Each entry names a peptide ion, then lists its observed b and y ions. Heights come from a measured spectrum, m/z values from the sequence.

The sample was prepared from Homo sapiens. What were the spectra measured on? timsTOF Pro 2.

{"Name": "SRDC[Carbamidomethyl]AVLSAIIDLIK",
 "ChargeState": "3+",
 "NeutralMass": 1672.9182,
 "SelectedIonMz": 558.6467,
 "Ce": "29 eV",
 "peaks": {"601.392": [100, "y5"], "689.304": [81, "b6"], "714.476": [52, "y6"], "785.513": [96, "y7"], "872.545": [75, "y8"], "985.629": [60, "y9"]}}

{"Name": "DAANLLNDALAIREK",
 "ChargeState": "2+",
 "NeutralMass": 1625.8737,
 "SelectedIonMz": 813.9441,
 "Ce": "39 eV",
 "peaks": {"258.108": [42, "b3"], "276.155": [14, "y2"], "372.151": [25, "b4"], "432.257": [100, "y3"], "485.235": [39, "b5"], "545.341": [37, "y4"], "598.320": [27, "b6"], "616.378": [60, "y5"], "712.362": [11, "b7"], "729.462": [29, "y6"], "800.499": [50, "y7"], "827.389": [38, "b8"], "898.427": [43, "b9"], "915.526": [34, "y8"], "1011.511": [17, "b10"], "1029.569": [59, "y9"], "1082.548": [38, "b11"], "1142.653": [59, "y10"], "1195.632": [31, "b12"], "1255.737": [37, "y11"], "1351.733": [49, "b13"], "1369.780": [39, "y12"]}}

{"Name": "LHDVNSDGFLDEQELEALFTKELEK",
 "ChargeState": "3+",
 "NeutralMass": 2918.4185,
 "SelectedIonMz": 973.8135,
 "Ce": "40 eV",
 "peaks": {"251.150": [64, "b2"], "366.177": [33, "b3"], "465.246": [83, "b4"], "660.874": [19, "y11^2"], "666.321": [77, "b6"], "747.425": [52, "y6"], "781.348": [67, "b7"], "800.350": [80, "b14^2"], "921.413": [54, "b16^2"], "956.932": [100, "b17^2"], "985.437": [40, "b9"], "1007.577": [48, "y8"], "1041.536": [88, "y17^2"], "1078.614": [63, "y9"], "1127.560": [48, "y19^2"], "1171.076": [80, "y20^2"], "1207.657": [57, "y10"], "1228.097": [63, "y21^2"], "1277.632": [68, "y22^2"], "1335.145": [51, "y23^2"], "1599.692": [60, "b14"]}}

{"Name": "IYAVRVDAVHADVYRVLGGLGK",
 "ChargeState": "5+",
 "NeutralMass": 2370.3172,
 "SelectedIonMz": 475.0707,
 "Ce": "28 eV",
 "peaks": {"481.793": [63, "y9^2"], "531.327": [45, "y10^2"], "544.345": [50, "y6"], "588.840": [100, "y11^2"], "603.361": [61, "b5"], "624.359": [93, "y12^2"], "692.888": [54, "y13^2"], "817.457": [54, "b7"], "1247.711": [69, "y12"]}}